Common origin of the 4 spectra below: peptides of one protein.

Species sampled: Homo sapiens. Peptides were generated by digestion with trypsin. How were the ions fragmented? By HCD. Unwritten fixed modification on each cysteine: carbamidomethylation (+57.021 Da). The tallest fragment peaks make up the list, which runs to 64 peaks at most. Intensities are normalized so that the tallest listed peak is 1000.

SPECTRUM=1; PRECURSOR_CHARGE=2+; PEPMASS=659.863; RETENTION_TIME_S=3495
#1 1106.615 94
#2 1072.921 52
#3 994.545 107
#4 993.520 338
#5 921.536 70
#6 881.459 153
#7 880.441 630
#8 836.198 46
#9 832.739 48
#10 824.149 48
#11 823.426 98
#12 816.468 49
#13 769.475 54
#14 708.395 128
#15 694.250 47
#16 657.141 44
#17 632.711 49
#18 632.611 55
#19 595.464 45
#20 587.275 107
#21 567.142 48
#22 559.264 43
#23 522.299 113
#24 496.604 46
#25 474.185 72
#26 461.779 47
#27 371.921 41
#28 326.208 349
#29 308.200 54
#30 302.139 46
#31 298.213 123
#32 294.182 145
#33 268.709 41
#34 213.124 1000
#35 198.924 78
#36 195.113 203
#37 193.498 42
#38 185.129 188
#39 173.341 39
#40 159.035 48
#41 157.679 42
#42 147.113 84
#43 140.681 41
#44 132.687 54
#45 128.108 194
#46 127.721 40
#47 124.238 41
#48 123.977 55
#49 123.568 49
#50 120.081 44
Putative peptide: (+42.01)-LGLLGDSVDIFK - 99%
Annotated peaks:
147.113	y1
294.182	y2
522.299	y4
708.395	y6
823.426	y7
880.441	y8
993.520	y9
1106.615	y10
213.124	b2
326.208	b3
195.113	b2-H2O
308.200	b3-H2O
128.108	a1
185.129	a2
298.213	a3
120.081	Imm-F

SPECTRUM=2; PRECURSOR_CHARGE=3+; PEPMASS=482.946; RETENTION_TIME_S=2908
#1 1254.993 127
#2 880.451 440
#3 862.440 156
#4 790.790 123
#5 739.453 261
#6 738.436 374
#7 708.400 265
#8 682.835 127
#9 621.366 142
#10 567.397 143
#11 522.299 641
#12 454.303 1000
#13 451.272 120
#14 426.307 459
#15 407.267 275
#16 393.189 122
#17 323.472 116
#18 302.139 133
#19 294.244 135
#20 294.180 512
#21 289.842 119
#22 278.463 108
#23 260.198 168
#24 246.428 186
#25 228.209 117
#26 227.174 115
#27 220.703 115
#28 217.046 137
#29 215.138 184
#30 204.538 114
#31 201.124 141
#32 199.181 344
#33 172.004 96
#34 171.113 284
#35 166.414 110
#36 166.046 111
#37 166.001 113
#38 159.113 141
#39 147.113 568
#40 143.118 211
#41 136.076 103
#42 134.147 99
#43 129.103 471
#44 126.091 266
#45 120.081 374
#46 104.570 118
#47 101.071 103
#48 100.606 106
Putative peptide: (+42.01)-KLGLLGDSVDIFK - 99%
Annotated peaks:
147.113	y1
294.180	y2
407.267	y3
522.299	y4
621.366	y5
708.400	y6
880.451	y8
171.113	b1
454.303	b4
567.397	b5
739.453	b7
129.103	y1-H2O
862.440	y8-H2O
143.118	a1
426.307	a4
302.139	int(DSV)
120.081	Imm-F

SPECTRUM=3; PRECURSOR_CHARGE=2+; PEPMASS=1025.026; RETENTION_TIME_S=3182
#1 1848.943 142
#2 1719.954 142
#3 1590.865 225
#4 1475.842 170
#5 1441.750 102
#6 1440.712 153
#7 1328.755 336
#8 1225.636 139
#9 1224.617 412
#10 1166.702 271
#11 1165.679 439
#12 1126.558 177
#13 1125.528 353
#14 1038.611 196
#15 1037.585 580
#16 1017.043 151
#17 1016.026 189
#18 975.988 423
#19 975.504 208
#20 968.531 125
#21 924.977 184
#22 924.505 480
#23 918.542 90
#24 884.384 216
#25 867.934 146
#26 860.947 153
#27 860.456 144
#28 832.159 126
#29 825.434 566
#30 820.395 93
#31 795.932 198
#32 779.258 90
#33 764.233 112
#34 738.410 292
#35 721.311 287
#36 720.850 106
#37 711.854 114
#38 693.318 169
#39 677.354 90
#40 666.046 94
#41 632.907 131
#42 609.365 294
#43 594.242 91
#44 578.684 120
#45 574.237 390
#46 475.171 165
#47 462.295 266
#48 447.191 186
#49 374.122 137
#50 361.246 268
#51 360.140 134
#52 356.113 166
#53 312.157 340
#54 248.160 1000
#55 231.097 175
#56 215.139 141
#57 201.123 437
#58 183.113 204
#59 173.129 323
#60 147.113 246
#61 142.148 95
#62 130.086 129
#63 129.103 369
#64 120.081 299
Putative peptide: VTEEDFYKLVSEFTITK - 99%
Annotated peaks:
147.113	y1
248.160	y2
361.246	y3
462.295	y4
609.365	y5
738.410	y6
825.434	y7
924.505	y8
1037.585	y9
1165.679	y10
1328.755	y11
1475.842	y12
1590.865	y13
795.932	y13++
860.456	y14++
1848.943	y15
924.977	y15++
975.504	y16++
201.123	b2
574.237	b5
721.311	b6
884.384	b7
1125.528	b9
1224.617	b10
1440.712	b12
720.850	b12++
129.103	y1-H2O
130.086	y1-NH3
183.113	b2-H2O
312.157	b3-H2O
711.854	b12-H2O++
173.129	a2
693.318	a6
1016.026	precursor-H2O++
215.139	int(TI)
231.097	int(TE)
356.113	int(EED-H2O)
360.140	int(TEE)
374.122	int(EED)
475.171	int(TEED)
120.081	Imm-F

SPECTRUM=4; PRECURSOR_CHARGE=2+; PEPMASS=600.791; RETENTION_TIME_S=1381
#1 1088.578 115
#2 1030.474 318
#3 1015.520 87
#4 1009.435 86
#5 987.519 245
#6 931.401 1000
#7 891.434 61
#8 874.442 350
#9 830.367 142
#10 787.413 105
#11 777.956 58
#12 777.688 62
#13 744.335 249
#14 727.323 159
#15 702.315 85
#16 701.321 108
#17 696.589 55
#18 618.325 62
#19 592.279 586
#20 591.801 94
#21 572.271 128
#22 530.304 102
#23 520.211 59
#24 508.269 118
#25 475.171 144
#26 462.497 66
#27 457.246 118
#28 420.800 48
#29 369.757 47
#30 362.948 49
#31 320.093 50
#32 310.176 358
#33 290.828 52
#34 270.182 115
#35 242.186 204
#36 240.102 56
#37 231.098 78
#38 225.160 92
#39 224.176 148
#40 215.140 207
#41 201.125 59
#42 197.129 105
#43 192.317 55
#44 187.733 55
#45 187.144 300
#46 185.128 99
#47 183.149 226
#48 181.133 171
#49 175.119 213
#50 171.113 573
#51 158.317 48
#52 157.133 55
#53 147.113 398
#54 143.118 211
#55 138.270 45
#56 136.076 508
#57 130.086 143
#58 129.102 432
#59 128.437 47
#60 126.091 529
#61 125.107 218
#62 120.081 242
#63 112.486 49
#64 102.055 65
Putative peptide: (+42.01)-KVTEEDFYK - 99%
Annotated peaks:
147.113	y1
310.176	y2
457.246	y3
572.271	y4
701.321	y5
830.367	y6
931.401	y7
1030.474	y8
171.113	b1
270.182	b2
744.335	b6
129.102	y1-H2O
130.086	y1-NH3
727.323	b6-NH3
143.118	a1
242.186	a2
592.279	precursor-NH3++
201.125	int(VT)
231.098	int(TE)
102.055	Imm-E
120.081	Imm-F
136.076	Imm-Y

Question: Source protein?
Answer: Bile salt-activated lipase (CEL, P19835).

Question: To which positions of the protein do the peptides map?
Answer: KLGLLGDSVDIFK (39-51), LGLLGDSVDIFK (40-51), KVTEEDFYK (358-366), VTEEDFYKLVSEFTITK (359-375).

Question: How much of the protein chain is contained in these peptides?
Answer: 4% of the protein: 31 of 753 residues.